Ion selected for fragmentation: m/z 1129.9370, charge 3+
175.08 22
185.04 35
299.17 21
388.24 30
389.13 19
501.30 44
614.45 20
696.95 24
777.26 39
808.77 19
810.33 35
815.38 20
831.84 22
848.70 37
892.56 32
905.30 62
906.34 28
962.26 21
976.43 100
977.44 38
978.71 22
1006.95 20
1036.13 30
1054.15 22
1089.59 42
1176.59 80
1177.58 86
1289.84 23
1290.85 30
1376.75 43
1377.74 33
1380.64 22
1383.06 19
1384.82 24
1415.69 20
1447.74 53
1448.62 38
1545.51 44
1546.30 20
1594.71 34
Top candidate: IANPVEGSNDRQVTITGSTASISLAQYLINVR (99%)
Calculated mass: 3386.7794 Da | Share of listed intensity explained: 71% | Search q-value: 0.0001 | Neutral mass: 3386.789 Da | Stretches of unproven order: I1-A2, P4-E6, G7-Q12, T14-I15, G17-T19, N30-V31
Assignments:
ion	m/z
y1 +R	175.08
y3 +NV	388.24
y4 +I	501.30
y5 +L	614.45
y6 +Y	777.26
y7 +Q	905.30
y8 +A	976.43
y9 +L	1089.59
y10 +S	1176.59
y11 +I	1289.84
y12 +S	1376.75
y13 +A	1447.74
y20²⁺	1054.15
y26²⁺	1383.06
y29²⁺ +PVE	1545.51
b2 +IA	185.04
b3 +N	299.17
b13	1380.64
b15 +TI	1594.71
b16²⁺ +T	848.70
b20²⁺	1006.95
b19-H2O²⁺ or b19-NH3²⁺	962.26
y7 M+1	906.34
y8 M+1	977.44
y12 M+1	1377.74
y13 M+1	1448.62

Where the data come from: Sample: Xenopus laevis. Sample conditions: material: egg extract; extract: biotinylated H3.3 N-terminal tail peptide pull-down, streptavidin beads. For digestion, trypsin was used. Precursors were fragmented using HCD; instrument: Orbitrap Fusion. Expect fragment mass errors of up to 0.5 m/z.